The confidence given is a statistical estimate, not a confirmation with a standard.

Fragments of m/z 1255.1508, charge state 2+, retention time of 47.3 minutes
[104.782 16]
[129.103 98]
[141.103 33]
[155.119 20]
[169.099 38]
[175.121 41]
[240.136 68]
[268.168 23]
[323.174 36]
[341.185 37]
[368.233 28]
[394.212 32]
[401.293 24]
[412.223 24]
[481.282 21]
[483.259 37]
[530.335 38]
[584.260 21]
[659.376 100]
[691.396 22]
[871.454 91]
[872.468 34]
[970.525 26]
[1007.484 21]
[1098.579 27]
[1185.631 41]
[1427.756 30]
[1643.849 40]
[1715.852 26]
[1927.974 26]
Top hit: (+42.01)-AKPAATAAAASEELSQVPDEELLR (good)
PTMs: acetylation on the N-terminus
Matched intensity: 71%
Cleavages seen: 12 of 23
Protein: Coiled-coil domain-containing protein 85C (CCDC85C, A6NKD9)
Protein's organism: Homo sapiens
Neutral mass: 2508.287 Da
Stretches of unproven order: A1-A5, S11-E12, E13-L14, P18-D19
Fragment assignments: 141.103 internal-PA-28; 169.099 internal-PA; 175.121 y1; 240.136 internal-PAA; 341.185 internal-PAAT; 368.233 internal-KPAA; 401.293 y3; 412.223 internal-SQVP; 481.282 b5; 483.259 internal-PAATAA; 530.335 y4; 584.260 internal-PDEEL; 659.376 y5; 871.454 y7; 970.525 y8; 1098.579 y9; 1185.631 y10; 1427.756 y12; 1643.849 y14; 1927.974 y18

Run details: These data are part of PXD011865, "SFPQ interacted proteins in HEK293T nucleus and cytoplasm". Species sampled: Homo sapiens. Sample details: strain: HEK293T; material: cytoplasmic fraction; extract: anti-SFPQ immunoprecipitation. The proteins had been digested by trypsin. Spectra from LTQ Orbitrap Elite, fragmentation method HCD.